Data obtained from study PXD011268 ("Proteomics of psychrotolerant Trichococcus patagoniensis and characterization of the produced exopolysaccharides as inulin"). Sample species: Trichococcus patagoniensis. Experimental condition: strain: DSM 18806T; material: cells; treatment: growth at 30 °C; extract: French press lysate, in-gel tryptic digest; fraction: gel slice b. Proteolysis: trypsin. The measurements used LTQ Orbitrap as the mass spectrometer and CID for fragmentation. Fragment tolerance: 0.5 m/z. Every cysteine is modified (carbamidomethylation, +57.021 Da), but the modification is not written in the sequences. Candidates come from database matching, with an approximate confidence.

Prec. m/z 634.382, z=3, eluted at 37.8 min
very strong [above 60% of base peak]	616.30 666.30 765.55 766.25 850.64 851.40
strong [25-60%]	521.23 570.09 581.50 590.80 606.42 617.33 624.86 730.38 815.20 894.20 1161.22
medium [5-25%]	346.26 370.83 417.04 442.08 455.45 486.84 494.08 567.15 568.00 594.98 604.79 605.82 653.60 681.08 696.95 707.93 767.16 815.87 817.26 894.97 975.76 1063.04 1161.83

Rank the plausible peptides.
  ISAVAQAVPVGSILTPHLK, 99%

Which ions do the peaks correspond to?
494.08 (y4), 594.98 (y5), 1161.22 (y11), 581.50 (y11^2+), 666.30 (y13^2+), 730.38 (y14^2+), 766.25 (y15^2+), 815.20 (y16^2+), 850.64 (y17^2+), 894.20 (y18^2+), 370.83 (b4), 442.08 (b5), 570.09 (b6), 653.60 (b14^2+)

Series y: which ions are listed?
y4, y5, y11, y13, y14, y15, y16, y17 and y18.

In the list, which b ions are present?
b4, b5, b6 and b14.

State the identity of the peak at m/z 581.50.
m/z 581.50 = y11^2+; the last 11 residues (PVGSILTPHLK), charge 2+.